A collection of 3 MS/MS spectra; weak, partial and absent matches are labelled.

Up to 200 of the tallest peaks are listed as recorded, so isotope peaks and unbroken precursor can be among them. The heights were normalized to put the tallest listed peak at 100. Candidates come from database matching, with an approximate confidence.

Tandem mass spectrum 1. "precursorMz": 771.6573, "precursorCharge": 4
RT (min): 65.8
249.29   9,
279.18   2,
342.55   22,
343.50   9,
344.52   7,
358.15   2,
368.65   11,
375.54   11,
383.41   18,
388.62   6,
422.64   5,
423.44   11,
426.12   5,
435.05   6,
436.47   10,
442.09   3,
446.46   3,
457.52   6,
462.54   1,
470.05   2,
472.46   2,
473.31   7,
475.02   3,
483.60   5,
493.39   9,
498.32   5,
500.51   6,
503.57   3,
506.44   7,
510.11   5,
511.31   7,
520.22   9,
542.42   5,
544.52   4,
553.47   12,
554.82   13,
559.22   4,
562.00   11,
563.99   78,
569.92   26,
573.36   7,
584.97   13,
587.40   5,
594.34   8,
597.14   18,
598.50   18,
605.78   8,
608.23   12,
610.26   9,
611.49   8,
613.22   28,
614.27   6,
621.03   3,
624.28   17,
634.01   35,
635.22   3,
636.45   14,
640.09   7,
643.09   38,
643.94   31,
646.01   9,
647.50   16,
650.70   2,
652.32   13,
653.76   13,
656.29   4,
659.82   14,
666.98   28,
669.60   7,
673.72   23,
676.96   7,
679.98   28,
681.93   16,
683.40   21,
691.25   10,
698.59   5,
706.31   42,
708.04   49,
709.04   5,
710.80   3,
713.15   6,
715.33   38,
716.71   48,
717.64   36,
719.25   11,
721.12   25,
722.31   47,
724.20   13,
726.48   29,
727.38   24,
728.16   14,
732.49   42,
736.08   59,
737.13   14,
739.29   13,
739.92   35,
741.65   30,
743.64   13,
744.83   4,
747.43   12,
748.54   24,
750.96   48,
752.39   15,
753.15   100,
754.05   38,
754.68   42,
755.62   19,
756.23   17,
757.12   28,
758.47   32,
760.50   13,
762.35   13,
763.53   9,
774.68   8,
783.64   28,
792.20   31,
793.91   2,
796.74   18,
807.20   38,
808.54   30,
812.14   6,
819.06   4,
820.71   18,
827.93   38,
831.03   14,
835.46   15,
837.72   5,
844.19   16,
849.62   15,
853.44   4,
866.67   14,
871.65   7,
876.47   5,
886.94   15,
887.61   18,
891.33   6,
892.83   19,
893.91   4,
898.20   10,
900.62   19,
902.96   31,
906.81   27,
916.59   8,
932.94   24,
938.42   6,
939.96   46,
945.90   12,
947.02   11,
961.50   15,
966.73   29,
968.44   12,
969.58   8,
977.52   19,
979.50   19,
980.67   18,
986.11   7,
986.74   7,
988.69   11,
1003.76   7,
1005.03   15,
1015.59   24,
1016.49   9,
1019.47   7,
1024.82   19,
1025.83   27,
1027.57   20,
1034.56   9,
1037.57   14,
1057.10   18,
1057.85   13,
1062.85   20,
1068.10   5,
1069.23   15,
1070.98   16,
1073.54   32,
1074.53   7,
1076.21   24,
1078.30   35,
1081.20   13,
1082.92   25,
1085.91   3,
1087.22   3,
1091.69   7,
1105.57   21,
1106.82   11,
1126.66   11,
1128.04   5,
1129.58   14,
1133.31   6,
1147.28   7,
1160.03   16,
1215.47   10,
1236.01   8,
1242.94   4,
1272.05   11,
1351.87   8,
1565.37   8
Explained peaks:
y(11)^2: 563.99
y(14)^2: 736.08
b(15)^2: 750.96
y(7): 706.31
y(16)^2: 827.93
b(16)^2: 807.20
y(13)^2: 643.09
y(15)^2: 792.20
b(17)^2: 900.62
b(19)^2: 979.50
b(9)-18: 968.44
y(22)^2: 1106.82
y(11): 1126.66
y(9): 916.59
b(9)-18 13C: 969.58
Peptide call: ALPSVEQFNALTSAALWGTPLPLNADGTTK [highly likely, 90%]
Neutral mass: 3082.600 Da

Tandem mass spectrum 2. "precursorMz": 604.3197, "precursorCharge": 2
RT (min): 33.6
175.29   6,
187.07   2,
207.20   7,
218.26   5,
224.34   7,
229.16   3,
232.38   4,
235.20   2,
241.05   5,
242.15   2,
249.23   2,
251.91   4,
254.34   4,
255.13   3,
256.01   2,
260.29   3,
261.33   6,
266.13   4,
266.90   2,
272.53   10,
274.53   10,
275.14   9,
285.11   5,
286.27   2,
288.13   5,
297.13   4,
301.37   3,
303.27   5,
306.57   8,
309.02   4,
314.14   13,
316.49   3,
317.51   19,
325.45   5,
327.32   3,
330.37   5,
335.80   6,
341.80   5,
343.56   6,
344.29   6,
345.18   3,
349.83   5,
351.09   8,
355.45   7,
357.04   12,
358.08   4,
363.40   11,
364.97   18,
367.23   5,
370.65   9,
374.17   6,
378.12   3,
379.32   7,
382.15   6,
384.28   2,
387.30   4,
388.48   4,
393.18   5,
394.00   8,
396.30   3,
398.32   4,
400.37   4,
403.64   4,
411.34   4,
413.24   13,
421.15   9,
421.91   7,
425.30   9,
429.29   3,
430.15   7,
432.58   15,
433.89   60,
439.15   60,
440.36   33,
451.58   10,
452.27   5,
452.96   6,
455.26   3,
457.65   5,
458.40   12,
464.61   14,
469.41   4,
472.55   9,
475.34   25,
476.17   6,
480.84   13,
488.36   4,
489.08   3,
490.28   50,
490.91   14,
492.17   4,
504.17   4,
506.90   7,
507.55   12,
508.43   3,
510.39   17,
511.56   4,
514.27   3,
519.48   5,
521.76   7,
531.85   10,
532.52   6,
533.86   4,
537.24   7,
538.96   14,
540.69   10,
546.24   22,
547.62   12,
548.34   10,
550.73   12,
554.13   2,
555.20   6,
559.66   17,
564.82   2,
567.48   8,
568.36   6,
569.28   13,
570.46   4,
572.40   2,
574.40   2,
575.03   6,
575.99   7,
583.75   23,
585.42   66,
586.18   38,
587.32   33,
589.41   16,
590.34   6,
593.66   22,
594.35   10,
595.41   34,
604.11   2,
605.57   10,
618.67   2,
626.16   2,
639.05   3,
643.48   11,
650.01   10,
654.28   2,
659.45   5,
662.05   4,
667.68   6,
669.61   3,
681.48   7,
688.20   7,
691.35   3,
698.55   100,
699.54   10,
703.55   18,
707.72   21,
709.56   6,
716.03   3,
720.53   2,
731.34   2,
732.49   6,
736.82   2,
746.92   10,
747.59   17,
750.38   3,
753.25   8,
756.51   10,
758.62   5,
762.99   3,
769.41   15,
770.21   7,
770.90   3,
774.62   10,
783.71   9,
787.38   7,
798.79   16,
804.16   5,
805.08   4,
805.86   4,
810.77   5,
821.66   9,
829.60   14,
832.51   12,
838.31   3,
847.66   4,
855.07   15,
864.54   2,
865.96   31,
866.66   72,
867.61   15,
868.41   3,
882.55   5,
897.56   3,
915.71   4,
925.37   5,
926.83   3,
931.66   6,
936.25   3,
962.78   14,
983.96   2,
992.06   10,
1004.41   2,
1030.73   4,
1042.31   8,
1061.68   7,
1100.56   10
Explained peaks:
y(6): 698.55
y(8): 866.66
b(4): 439.15
y(8)^2: 433.89
y(9)^2: 490.28
precursor-18^2: 595.41
b(5): 510.39
b(6)-18: 589.41
y(8) 13C: 867.61
y(7): 769.41
y(6) 13C: 699.54
y(1): 175.29
b(6)-18 13C: 590.34
b(5) 13C: 511.56
a(4): 411.34
b(2): 229.16
Peptide call: LDLPAPEEAPR [almost certain, 98%]
Neutral mass: 1206.625 Da

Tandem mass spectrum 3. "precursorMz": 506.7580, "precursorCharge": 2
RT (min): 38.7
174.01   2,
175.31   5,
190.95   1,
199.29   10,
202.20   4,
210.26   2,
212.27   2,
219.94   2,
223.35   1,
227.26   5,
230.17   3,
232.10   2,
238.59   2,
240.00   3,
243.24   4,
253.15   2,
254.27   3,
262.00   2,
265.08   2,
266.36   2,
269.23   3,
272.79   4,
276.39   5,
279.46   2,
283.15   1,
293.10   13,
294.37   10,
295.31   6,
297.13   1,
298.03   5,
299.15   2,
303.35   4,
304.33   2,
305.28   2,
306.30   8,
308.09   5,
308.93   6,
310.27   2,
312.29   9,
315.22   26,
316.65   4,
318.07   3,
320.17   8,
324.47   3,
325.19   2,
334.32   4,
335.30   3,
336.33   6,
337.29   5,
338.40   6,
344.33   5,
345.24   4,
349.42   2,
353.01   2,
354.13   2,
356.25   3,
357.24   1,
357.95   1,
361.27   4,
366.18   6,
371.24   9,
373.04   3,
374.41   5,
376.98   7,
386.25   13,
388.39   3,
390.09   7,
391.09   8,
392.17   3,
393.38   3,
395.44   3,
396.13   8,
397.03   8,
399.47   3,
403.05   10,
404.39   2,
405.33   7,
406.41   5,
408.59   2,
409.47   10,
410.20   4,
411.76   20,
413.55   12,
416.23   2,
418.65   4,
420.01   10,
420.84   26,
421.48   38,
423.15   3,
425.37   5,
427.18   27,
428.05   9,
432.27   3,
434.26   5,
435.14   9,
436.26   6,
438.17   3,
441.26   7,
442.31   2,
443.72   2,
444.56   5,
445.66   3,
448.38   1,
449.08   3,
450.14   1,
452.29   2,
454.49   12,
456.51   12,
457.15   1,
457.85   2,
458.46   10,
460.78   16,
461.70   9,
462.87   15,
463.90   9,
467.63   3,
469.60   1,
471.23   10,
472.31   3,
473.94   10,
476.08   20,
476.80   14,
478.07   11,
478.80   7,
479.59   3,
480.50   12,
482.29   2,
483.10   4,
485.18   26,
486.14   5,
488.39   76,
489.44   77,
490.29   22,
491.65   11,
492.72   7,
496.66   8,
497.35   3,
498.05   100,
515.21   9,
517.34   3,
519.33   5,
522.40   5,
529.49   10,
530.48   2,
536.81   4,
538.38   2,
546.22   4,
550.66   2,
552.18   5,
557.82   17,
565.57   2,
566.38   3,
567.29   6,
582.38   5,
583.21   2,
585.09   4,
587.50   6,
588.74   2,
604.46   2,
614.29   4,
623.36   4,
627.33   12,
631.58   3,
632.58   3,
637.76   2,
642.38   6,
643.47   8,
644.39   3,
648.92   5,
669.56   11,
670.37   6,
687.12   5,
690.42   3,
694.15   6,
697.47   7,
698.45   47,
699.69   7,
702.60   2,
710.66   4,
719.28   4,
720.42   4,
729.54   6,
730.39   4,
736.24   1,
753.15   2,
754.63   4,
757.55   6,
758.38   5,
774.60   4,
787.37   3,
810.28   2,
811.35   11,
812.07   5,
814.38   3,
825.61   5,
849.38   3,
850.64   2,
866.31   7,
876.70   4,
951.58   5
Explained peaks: no ion series assigned
Peptide call: not identified
Neutral mass: 1011.501 Da

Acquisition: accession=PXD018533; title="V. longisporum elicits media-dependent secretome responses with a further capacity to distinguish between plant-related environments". The biological source of the sample is Verticillium longisporum. The study compares the secreted proteins (exoproteome) of the vascular plant pathogen Verticillium longisporum grown in different media, including non-plant media, pectin-rich simulated xylem medium and xylem sap extracted from Brassica napus. Pre-grown mycelium was shifted into each medium for four days, and supernatant proteins were analysed by gel-based label-free LC-MS/MS. Recorded for this sample: strain: Vl43; material: culture supernatant (exoproteome); medium: simulated xylem medium; time: 4 days in test medium after 4 days pre-culture. Digested with trypsin. Instrument: LTQ Orbitrap Velos (fragmentation by CID). Low-resolution MS/MS; allow 0.5 m/z on fragment masses.